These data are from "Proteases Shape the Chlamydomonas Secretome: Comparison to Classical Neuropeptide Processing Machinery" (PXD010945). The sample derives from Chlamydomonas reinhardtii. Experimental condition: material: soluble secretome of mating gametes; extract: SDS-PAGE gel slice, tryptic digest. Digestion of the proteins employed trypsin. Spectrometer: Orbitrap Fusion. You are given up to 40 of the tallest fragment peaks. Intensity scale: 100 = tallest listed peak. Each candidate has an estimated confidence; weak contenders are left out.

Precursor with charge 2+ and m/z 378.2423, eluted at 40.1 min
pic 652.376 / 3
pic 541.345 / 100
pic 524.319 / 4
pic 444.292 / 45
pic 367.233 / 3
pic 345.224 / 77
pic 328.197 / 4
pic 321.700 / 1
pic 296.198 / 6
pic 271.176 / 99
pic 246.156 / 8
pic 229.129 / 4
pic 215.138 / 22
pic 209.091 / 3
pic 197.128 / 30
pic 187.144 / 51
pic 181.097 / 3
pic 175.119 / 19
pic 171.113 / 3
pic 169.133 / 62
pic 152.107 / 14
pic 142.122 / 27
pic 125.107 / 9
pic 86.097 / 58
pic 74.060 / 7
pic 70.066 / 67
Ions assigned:
175.119,y1
246.156,y2
345.224,y3
444.292,y4
541.345,y5
271.176,y5^2
321.700,y6^2
215.138,b2
229.129,y2-NH3
328.197,y3-NH3
524.319,y5-NH3
197.128,b2-H2O
187.144,a2
171.113,int(VA)
296.198,int(PVV)
367.233,int(PVVA)
70.066,imm. P
74.060,imm. T
86.097,imm. L/I
Call: LTPVVAR, 0.99
Mass error: -0.1 ppm; Share of listed intensity explained: 83%; Precursor neutral mass: 754.470 Da